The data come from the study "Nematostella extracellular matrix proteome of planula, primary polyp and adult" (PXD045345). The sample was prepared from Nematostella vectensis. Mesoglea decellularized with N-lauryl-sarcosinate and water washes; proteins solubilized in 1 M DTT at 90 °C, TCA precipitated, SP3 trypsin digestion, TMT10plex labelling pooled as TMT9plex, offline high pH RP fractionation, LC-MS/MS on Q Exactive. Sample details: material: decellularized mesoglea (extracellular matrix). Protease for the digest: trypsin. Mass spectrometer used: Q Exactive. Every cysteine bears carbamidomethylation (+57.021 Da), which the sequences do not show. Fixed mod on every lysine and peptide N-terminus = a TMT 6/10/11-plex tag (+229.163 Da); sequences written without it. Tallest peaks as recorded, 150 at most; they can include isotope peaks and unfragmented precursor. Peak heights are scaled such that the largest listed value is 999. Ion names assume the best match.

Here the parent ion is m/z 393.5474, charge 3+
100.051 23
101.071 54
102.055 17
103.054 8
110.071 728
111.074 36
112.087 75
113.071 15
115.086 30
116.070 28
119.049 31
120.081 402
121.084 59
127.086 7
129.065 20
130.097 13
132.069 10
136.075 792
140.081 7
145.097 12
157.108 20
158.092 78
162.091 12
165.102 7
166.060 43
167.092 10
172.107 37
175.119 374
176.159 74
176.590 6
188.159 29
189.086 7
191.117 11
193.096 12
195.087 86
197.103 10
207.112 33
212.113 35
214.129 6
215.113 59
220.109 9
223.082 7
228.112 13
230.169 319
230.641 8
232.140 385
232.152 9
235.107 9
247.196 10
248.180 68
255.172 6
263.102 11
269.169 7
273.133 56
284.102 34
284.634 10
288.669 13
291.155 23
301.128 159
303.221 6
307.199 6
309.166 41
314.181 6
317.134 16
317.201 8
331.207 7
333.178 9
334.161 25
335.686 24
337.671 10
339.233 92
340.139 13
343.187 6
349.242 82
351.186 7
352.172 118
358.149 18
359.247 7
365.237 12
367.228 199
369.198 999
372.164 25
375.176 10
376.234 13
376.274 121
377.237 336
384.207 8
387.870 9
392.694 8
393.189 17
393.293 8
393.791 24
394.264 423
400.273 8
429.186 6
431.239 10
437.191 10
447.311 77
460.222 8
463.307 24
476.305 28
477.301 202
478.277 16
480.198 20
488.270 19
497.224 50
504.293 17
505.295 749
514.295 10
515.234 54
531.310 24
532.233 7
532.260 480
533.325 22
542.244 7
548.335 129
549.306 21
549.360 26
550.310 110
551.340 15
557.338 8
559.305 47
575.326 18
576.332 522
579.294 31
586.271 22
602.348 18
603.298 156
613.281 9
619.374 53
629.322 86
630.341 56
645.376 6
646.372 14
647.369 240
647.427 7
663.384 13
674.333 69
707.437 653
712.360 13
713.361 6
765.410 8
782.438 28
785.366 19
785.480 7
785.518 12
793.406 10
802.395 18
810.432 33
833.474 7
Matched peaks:
369.198 y3
136.075 imm(Y)
505.295 b2
110.071 imm(H)
576.332 b3
532.260 y4
120.081 imm(F)
232.140 y2
175.119 y1
377.237 b1
230.169 tag ion
647.369 b4
477.301 a2
301.128 internal YH
603.298 y5
548.335 a3
352.172 y3-NH3
195.087 internal HG
349.242 a1
158.092 y1-NH3
112.087 imm(R-NH3)
674.333 y6
215.113 y2-NH3
121.084 imm(F) iso1
273.133 internal YH-CO
630.341 b4-NH3
101.071 imm(Q)
515.234 y4-NH3
619.374 a4
559.305 b3-NH3
111.074 imm(H) iso1
207.112 internal AY-CO
810.432 b5
782.438 a5
372.164 internal AYH
586.271 y5-NH3
157.108 y1-H2O
488.270 b2-NH3
785.366 y7-NH3
358.149 internal YHG
802.395 y7
337.671 y6++
793.406 b5-NH3
167.092 internal HG-CO
387.870 precursor-NH3+++
235.107 internal AY
351.186 y3-H2O
214.129 y2-H2O
429.186 internal AYHG
176.590 y3-NH3++
Rank 1: FQAAYHGR (prob. 0.99)
Calculated mass: 1177.6195 Da | Precursor mass error: +0.7 ppm | Share of listed intensity explained: 72% | Observed mass: 1177.620 Da | Order not shown by the fragments: none